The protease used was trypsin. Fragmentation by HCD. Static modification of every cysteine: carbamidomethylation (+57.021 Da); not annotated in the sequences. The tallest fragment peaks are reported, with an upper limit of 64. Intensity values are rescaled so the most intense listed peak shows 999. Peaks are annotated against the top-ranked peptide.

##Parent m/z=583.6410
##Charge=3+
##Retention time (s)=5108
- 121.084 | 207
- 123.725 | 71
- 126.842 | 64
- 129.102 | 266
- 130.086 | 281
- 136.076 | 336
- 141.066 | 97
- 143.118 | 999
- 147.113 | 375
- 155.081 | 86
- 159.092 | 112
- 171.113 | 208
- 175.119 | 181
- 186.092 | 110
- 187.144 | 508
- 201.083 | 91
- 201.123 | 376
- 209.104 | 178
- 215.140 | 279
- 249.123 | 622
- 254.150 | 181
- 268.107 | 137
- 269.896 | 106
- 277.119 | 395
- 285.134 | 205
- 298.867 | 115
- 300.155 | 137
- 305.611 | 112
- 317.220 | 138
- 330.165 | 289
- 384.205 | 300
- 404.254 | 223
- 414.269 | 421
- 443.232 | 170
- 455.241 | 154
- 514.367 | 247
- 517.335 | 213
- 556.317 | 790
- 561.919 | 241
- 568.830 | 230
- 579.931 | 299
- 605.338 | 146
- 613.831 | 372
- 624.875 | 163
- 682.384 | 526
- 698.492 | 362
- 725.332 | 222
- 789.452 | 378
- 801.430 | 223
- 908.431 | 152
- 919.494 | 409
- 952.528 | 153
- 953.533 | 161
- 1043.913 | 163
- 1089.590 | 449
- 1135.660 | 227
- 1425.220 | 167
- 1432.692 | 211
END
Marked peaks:
147.113  y1 +K
317.220  y3 +GI
404.254  y4 +S
517.335  y5 +L
919.494  y8 +CEL
1089.590  y10 +AV
613.831  y11++ +H
801.430  y14++ +EVF
277.119  b2 +FE
1432.692  b12
129.102  y1-H2O
130.086  y1-NH3
249.123  a2
384.205  internal-VFH
455.241  internal-VFHA
Best hit: FEVFHAVCELLSGIK
Confidence: 99%
PTMs: only the fixed ones
Monoisotopic mass: 1747.8967 Da
Precursor mass error: +2.5 ppm
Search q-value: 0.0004
Order not fixed by the main ion series: V3-F4, A6-V7, C8-L10, G13-I14